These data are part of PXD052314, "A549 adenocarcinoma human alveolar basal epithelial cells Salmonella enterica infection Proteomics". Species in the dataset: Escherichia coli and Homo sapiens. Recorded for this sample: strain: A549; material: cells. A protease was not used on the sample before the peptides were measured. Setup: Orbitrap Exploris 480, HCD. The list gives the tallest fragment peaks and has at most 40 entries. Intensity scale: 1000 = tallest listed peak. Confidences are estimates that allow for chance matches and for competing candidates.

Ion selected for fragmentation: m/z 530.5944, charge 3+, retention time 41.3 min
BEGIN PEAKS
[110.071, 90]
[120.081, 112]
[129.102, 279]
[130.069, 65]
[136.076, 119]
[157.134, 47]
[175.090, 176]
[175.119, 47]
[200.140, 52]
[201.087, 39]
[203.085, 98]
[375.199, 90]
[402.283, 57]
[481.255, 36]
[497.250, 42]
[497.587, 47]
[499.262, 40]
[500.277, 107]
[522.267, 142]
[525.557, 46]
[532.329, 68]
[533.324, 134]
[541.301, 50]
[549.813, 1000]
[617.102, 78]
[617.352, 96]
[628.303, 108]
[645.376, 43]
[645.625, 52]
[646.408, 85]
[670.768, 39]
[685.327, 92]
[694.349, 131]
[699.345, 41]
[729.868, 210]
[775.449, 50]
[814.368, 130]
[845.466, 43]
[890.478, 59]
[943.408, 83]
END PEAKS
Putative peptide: MAACDPRHGRYLTV (90%)
Mods: none
Theoretical neutral mass: 1588.7603 Da
Precursor error: +0.7 ppm
Matched intensity: 44%
Measured neutral mass: 1588.761 Da
Order not fixed by the main ion series: A3-D5, P6-R7, H8-V14
Peak labels:
- y7+, 845.466
- y9++ +PR, 549.813
- y12++ +ACD, 694.349
- y13++ +A, 729.868
- b2+ +MA, 203.085
- y9-NH3++, 541.301
- a2+, 175.090
- Imm-H, 110.071
- Imm-Y, 136.076
Likely interfering peptide: SRGPTEADELMKRV (3+, m/z 530.27): y3+ 402.283, b5+ 499.262, y4+ 533.324, b6+ 628.303, y5+ 646.408, b7+ 699.345, y6+ 775.449, b8+ 814.368, y7+ 890.478, b9+ 943.408